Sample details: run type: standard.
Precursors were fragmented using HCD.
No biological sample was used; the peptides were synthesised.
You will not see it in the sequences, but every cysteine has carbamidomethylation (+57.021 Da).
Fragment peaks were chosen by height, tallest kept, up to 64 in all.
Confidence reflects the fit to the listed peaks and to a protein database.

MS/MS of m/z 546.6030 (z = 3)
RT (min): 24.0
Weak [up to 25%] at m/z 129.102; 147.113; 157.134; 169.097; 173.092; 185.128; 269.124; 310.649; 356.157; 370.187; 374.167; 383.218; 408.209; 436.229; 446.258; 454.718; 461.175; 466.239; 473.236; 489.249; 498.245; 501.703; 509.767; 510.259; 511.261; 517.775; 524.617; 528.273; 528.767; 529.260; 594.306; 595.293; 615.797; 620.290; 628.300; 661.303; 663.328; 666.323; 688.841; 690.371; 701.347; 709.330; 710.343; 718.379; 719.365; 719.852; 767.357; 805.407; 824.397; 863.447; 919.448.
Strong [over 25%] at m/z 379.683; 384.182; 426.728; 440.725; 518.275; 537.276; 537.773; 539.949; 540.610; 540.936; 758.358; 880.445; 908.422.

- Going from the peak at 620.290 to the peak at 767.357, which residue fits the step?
  For a gap of 147.067, the match is phenylalanine (F), with residue mass 147.068.

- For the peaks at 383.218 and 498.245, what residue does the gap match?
  Measured gap 115.027 versus residue mass 115.027: a match to aspartate (D).

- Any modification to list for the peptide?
  No, none.

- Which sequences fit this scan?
  1) NRHPDFLPYDHAR (prob. 99%)

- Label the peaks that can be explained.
    310.649 b5^2
  379.683 y6^2
  383.218 y3
  384.182 b6^2
  408.209 b3
  436.229 y7^2
  440.725 b7^2
  473.236 int. PDFL
  489.249 b8^2
  498.245 y4
  509.767 y8^2
  540.936 p-17^3
  615.797 y10^2
  620.290 b5
  628.300 b10^2
  661.303 y5
  758.358 y6
  767.357 b6
  880.445 b7

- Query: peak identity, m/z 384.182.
  The signal at m/z 384.182 corresponds to b6^2, namely the first 6 residues (NRHPDF), charge 2+.

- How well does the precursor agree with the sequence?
  By calculation the m/z is 546.6026, which means an error of +0.8 ppm.

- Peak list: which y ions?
  y3, y4, y5, y6, y7, y8 and y10.